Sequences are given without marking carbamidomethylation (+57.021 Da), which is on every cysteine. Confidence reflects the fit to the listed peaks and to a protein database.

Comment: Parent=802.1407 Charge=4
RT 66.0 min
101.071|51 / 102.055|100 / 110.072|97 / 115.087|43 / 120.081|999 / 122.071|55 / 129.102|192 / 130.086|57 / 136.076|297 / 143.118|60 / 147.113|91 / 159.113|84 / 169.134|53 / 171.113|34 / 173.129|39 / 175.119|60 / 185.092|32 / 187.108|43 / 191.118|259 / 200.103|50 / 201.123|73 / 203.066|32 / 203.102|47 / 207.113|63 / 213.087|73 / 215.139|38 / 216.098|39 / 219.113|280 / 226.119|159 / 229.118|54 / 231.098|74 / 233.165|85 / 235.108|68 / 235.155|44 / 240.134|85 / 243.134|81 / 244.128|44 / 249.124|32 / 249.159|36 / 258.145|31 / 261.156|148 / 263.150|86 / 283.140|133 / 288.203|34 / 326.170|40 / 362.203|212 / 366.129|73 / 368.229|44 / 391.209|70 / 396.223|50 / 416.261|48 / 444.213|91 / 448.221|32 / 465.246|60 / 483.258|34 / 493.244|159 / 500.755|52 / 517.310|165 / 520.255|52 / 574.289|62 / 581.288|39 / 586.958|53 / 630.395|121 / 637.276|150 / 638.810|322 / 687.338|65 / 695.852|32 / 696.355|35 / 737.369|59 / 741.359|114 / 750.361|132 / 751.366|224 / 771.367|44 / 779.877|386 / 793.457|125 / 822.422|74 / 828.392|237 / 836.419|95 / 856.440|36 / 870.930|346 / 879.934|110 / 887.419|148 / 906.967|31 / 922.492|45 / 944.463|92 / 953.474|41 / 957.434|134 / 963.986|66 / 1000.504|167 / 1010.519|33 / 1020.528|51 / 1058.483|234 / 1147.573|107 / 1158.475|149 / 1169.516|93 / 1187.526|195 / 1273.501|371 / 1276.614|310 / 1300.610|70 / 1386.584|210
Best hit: HLQMDIHIFEPHGISFLETESTFMTNK as its M+3 isotope [0.80] or HLQ[+0.9840]MDIHIFEPHGISFLETESTFMTNK as its M+2 isotope [0.10]
Deamidation and a 13C precursor both add about 1 Da.
Ion assignments under the best match: 147.113 [y1+]; 261.156 [y2+]; 362.203 [y3+]; 493.244 [y4+]; 741.359 [y6+]; 828.392 [y7+]; 957.434 [y8+]; 1058.483 [y9+]; 1187.526 [y10+]; 1300.610 [y11+]; 129.102 [y1-H2O+]; 130.086 [y1-NH3+]; 244.128 [y2-NH3+]; 1169.516 [y10-H2O+]; 240.134 [int(GIS-H2O)]; 258.145 [int(GIS)]; 101.071 [imm Q]; 102.055 [imm E]; 110.072 [imm H]; 120.081 [imm F]

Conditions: Digest: trypsin. Instrument = Q Exactive HF-X.